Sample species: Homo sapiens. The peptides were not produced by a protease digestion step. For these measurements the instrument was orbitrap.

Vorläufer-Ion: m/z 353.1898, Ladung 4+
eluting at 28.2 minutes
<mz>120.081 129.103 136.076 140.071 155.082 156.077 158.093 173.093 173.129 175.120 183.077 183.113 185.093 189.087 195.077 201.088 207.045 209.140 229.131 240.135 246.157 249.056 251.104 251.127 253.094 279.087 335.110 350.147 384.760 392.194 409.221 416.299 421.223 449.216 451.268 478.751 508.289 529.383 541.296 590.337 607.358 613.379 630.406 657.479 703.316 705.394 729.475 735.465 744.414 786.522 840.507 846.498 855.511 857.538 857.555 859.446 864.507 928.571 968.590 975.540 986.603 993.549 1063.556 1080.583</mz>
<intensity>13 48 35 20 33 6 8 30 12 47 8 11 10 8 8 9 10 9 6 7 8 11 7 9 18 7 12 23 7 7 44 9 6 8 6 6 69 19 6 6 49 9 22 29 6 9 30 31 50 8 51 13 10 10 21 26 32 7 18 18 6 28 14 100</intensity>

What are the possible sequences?
#1 ETVSEEKRIYR | 99%

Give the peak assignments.
1080.58 = y8, 175.12 = y1, 136.08 = immonium Y, 864.51 = y6, 735.47 = y5, 993.55 = y7, 975.54 = y7-H2O, 1063.56 = y8-NH3, 846.50 = y6-H2O, 158.09 = y1-NH3, 451.27 = y3

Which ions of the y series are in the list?
y1, y3, y5, y6, y7 and y8.